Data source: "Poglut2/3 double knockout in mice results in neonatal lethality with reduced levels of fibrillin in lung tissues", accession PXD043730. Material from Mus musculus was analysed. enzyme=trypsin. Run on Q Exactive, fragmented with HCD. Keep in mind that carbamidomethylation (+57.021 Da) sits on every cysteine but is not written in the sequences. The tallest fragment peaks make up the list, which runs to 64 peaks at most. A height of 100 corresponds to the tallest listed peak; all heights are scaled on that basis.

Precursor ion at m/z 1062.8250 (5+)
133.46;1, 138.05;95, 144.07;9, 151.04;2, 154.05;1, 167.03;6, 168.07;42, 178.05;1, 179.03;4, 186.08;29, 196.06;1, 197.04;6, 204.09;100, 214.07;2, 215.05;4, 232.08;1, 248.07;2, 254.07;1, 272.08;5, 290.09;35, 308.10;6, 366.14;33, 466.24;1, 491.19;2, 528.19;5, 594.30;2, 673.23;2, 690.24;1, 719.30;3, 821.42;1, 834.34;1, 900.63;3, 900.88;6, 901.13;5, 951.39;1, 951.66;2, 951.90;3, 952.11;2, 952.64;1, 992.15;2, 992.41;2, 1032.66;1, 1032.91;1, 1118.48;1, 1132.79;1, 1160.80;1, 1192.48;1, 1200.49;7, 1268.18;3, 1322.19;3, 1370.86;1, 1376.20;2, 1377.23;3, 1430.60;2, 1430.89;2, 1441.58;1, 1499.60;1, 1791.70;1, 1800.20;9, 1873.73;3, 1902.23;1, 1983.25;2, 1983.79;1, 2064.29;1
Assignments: 466.24 is y4 | 594.30 is y5 +Q | 248.07 is b2 +SC | 491.19 is b4 +KD | 719.30 is b6 +LD | 138.05 is oxonium HexNAc fragment | 144.07 is oxonium HexNAc fragment | 168.07 is oxonium HexNAc-2H2O | 186.08 is oxonium HexNAc-H2O | 204.09 is oxonium HexNAc | 366.14 is oxonium HexHexNAc | 528.19 is oxonium Hex2HexNAc | 900.63 is Y1^4 | 951.39 is Y2^4 | 900.88 is Y1^4 M+1 | 901.13 is Y1^4 M+2
Best hit: SCKDLDECALGTHNCSEAETCHNIQGSFR, glycosylated (about 1914 Da of glycan, composition uncertain) - 0.90
Precursor neutral mass: 5309.089 Da